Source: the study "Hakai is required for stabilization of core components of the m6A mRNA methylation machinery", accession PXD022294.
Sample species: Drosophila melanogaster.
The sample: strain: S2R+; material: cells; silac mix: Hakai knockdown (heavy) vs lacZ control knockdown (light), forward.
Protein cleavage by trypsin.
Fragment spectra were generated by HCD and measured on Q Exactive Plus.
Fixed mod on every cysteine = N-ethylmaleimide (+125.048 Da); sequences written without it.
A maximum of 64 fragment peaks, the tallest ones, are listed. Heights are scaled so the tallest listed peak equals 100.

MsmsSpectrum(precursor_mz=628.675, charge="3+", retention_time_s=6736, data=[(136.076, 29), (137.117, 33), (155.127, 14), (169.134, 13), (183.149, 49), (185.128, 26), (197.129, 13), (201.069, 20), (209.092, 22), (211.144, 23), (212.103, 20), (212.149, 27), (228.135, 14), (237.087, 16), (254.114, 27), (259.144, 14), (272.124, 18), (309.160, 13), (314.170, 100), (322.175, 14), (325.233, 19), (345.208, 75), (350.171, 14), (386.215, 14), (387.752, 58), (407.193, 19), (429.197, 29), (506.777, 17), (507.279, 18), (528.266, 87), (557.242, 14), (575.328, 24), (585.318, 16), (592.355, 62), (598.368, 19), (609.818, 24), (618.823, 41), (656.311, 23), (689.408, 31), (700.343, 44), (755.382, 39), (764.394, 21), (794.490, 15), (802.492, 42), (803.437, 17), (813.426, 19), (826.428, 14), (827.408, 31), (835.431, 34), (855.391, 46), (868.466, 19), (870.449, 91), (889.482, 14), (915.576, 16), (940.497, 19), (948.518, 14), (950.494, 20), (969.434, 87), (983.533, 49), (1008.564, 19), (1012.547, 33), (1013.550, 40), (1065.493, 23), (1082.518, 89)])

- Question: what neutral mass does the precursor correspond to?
  A neutral mass of 1883.003 Da follows from (m/z − 1.00728) × 3.

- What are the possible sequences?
  IK[Label:13C(6)15N(2)]EVNPILNCVVDER[Label:13C(6)15N(4)]
Confidence: 0.99
Lower-ranked matches: none

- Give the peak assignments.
  314.17 → y2
1082.52 → y8
528.27 → y4
969.43 → y7
345.21 → b6 2+
592.36 → b5
855.39 → y6
802.49 → b7
689.41 → b6
429.20 → y3
185.13 → y1
575.33 → b5-NH3
1065.49 → y8-NH3
915.58 → b8

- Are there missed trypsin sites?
  No site was missed.

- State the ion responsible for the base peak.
  The signal at m/z 314.170 is annotated y2: the last 2 residues (ER), charge 1+.